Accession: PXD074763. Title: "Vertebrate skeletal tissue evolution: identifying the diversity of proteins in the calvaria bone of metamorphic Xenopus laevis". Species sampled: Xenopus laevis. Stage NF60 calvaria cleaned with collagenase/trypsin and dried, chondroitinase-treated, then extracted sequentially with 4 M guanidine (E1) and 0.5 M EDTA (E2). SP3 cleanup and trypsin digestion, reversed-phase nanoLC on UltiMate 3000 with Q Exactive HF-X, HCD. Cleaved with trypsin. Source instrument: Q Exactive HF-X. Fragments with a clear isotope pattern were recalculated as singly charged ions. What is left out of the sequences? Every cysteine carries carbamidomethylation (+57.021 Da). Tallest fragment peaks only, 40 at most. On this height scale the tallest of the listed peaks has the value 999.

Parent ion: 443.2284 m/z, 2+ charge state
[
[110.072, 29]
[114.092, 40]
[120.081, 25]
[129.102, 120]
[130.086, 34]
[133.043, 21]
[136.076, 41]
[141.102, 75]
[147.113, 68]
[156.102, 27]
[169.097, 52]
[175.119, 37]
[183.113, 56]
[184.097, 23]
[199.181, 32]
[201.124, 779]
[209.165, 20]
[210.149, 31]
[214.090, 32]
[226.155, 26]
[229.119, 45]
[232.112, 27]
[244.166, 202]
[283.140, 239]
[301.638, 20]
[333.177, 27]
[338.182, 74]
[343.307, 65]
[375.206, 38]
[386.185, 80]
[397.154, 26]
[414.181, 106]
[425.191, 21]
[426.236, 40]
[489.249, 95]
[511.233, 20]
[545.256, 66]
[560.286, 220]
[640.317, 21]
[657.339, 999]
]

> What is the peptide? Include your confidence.
DLPANMPK
Posterior probability: 99%

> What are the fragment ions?
129.102 y(1)-H2O
130.086 y(1)-NH3
141.102 PA-CO internal
147.113 y(1)
169.097 PA internal
201.124 a(2)
226.155 y(2)-H2O
229.119 b(2)
244.166 y(2)
283.140 PAN internal
375.206 y(3)
414.181 PANM internal
489.249 y(4)
511.233 PANMP internal
560.286 y(5)
640.317 y(6)-NH3
657.339 y(6)

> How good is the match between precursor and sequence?
Computed m/z 443.2286, giving -0.4 ppm error.

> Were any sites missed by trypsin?
No missed sites.

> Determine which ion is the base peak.
The identity of the m/z 657.339 peak is y(6): the last 6 residues (PANMPK), charge 1+.